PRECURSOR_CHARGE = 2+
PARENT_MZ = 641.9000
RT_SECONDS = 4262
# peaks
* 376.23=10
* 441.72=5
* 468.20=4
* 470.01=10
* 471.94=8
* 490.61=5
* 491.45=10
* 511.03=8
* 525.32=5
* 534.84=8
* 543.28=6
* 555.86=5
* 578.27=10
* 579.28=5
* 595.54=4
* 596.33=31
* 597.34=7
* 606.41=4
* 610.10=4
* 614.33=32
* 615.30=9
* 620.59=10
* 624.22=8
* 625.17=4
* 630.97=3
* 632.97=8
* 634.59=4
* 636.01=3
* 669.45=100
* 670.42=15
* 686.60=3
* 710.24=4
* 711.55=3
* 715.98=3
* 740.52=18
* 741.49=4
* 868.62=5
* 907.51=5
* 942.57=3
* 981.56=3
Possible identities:
1. TLSLQAPPVK(+229.16) | 99%
Formula: C56[13C]4H104N13[15N]O16
Precursor mass error: -0.4 ppm
Matched intensity: 68%
Backbone bonds with an ion: 6 of 9
Observed mass: 1281.785 Da
Fragment matches: 376.23 y1 | 669.45 y4 | 740.52 y5 | 868.62 y6 | 981.56 y7 | 491.45 y7²⁺ | 534.84 y8²⁺ | 543.28 b5 | 614.33 b6 | 907.51 b9 | 525.32 b5-H2O | 596.33 b6-H2O | 632.97 p-H2O²⁺ | 615.30 b6 13C | 670.42 y4 13C | 741.49 y5 13C

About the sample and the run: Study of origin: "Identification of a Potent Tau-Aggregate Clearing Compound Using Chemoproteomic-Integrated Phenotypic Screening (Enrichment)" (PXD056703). Sample species: Homo sapiens. Live SH-SY5Y cells treated with probe (5 µM) ± competitor (25 µM) 30 min; lysis, CuAAC click to biotin-azide, MeOH/CHCl3 precipitation, reduction/alkylation, streptavidin enrichment, on-bead trypsin digestion, TMT labelling, fractionation; Orbitrap Fusion Lumos. Conditions of this sample: strain: SH-SY5Y; material: cell lysate; extract: streptavidin enrichment of probe-labelled proteins. Protein cleavage by trypsin. Spectra were acquired by CID fragmentation; the instrument was Orbitrap Fusion Lumos. MS2 resolution: low (0.5 m/z tolerance).